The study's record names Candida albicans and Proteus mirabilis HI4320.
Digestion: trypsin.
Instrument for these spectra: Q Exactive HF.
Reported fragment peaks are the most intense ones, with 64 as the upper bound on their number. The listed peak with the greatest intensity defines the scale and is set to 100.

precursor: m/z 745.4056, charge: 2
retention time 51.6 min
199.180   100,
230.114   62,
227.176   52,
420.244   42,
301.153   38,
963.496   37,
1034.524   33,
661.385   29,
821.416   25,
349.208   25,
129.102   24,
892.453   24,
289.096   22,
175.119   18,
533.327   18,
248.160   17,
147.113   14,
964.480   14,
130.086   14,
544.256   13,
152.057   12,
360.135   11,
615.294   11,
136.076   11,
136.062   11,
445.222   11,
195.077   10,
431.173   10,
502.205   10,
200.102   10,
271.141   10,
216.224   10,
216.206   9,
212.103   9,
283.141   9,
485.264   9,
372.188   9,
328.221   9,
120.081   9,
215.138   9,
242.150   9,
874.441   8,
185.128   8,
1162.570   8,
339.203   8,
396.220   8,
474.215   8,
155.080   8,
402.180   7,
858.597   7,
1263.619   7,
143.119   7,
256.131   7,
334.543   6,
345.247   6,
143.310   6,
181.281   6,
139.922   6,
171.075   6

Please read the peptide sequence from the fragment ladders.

A precursor at m/z 745.4056 with charge 2+ means a neutral mass of 1488.797 Da.

y series from the C-terminal end, starting value H2O + H+ (19.018):
y1 147.113: +128.095 = K
y2 248.160: +101.047 = T
y3 349.208: +101.048 = T
y4 420.244: +71.036 = A
y5 533.327: +113.083 = L/I
y(n) 661.385: +128.058 = maybe Q, or A + G; order not shown
y(n) 821.416: +160.031 = C(+57.02)
y(n) 892.453: +71.037 = A
y(n) 963.496: +71.043 = A
y(n) 1034.524: +71.028 = A
y(n) 1162.570: +128.046 = Q
y(n) 1263.619: +101.049 = T
From the last y ion to the intact peptide (MH+): 226.18 = possibly L/I + L/I

b ions read from the N-terminal end; the starting point is a proton (1.007):
b2 227.176: +226.169 = possibly L/I + L/I
b3 328.221: +101.045 = T

Reading, N- to C-terminus: [gap 226.169]TQAAAC[+57.0215][gap 128.058]LATTK (unresolved stretches are given as masses). Each L may be isoleucine.

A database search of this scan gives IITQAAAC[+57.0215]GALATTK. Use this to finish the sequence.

II weighs 226.168, for the gap of 226.169.
GA weighs 128.059, for the gap of 128.058.
Peptide mass: 1488.797 Da (calculated).

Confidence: very strong, 99%
Peak identities: 199.180 = a2, 230.114 = int(TQ), 227.176 = b2, 420.244 = y4, 963.496 = y10, 1034.524 = y11, 661.385 = y7, 821.416 = y8, 349.208 = y3, 129.102 = y1-H2O, 892.453 = y9, 289.096 = int(AC[+57.0215]G), 533.327 = y5, 248.160 = y2, 147.113 = y1, 130.086 = y1-NH3, 360.135 = int(AAC[+57.0215]G), 200.102 = int(QA), 271.141 = int(QAA), 212.103 = int(TQ-H2O), 372.188 = int(TQAA), 328.221 = b3, 215.138 = int(IT), 242.150 = int(GAL), 874.441 = y9-H2O, 185.128 = int(AL), 1162.570 = y12, 402.180 = int(C[+57.0215]GAL), 1263.619 = y13